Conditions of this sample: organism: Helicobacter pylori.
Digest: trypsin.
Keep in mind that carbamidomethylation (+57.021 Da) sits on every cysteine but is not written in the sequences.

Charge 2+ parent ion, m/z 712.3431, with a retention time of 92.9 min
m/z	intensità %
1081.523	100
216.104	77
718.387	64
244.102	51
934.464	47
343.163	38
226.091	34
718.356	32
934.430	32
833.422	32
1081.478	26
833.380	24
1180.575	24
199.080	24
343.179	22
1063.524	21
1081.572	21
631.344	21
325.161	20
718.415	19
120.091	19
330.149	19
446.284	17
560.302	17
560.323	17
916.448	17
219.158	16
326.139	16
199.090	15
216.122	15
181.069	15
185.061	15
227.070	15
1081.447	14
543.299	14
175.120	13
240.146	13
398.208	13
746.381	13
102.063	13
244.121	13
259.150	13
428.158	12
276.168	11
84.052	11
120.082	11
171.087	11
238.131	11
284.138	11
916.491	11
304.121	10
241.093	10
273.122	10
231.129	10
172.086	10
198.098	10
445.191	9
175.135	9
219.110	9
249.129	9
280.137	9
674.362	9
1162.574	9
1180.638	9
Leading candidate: NEVFTDSANGITR
Posterior probability: 0.99
Next best: n/a
Modified residues: none | Monoisotopic mass: 1422.6739 Da | Error: -1.6 ppm | Matched intensity: 37% | Measured neutral mass: 1422.672 Da
Annotation:
m/z 120.082: imm(F)
m/z 175.120: y1
m/z 227.070: b2-NH3
m/z 273.122: internal SAN
m/z 276.168: y2
m/z 326.139: b3-NH3
m/z 343.163: b3
m/z 543.299: y5-NH3
m/z 560.323: y5
m/z 631.344: y6
m/z 718.387: y7
m/z 833.422: y8
m/z 916.448: y9-H2O
m/z 934.464: y9
m/z 1063.524: y10-H2O
m/z 1081.523: y10
m/z 1162.574: y11-H2O
m/z 1180.575: y11